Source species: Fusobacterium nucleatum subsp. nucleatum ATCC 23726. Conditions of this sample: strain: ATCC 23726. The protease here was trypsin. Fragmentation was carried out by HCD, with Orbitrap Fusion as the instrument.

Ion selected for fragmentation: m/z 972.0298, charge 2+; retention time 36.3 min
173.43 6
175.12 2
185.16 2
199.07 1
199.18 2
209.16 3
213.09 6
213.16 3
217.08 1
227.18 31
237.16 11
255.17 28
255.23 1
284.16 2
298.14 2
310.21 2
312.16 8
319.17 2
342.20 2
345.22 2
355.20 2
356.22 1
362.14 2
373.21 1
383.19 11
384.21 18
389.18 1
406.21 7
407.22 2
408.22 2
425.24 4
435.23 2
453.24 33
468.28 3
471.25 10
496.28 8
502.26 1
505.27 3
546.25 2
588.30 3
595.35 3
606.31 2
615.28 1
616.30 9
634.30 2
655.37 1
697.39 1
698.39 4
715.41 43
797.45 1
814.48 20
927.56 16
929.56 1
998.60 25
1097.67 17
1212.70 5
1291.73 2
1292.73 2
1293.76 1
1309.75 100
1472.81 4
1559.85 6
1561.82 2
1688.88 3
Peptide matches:
1. (ac)-LVESYPDVAIVPIVSSGR [fairly high]
Modified residues: acetylation on the N-terminus
Calculated monoisotopic mass: 1942.0411 Da
Precursor mass error: +2.0 ppm
Share of listed intensity explained: 90%
Cleavages seen: 14 of 17
Organism: Fusobacterium nucleatum
Order not fixed by the main ion series: L1-V2, P12-I13, S16-G17
What each peak is:
* 175.12 = y1 +R
* 319.17 = y3 +SG
* 406.21 = y4 +S
* 505.27 = y5 +V
* 715.41 = y7 +PI
* 814.48 = y8 +V
* 927.56 = y9 +I
* 998.60 = y10 +A
* 1097.67 = y11 +V
* 1212.70 = y12 +D
* 1309.75 = y13 +P
* 655.37 = y13^2+
* 1472.81 = y14 +Y
* 1559.85 = y15 +S
* 1688.88 = y16 +E
* 255.17 = b2 +(ac)-LV
* 384.21 = b3 +E
* 471.25 = b4 +S
* 634.30 = b5 +Y
* 389.18 = y4-17
* 697.39 = y7-18
* 698.39 = y7-17
* 797.45 = y8-17
* 1291.73 = y13-18
* 1292.73 = y13-17
* 237.16 = b2-18
* 453.24 = b4-18
* 616.30 = b5-18
* 227.18 = a2
* 356.22 = a3
* 606.31 = a5
* 185.16 = int. IV-28
* 199.07 = int. ES-18
* 213.09 = int. PD
* 213.16 = int. IV
* 217.08 = int. ES
* 310.21 = int. IVP
* 312.16 = int. PDV
* 383.19 = int. PDVA
* 496.28 = int. PDVAI
* 595.35 = int. PDVAIV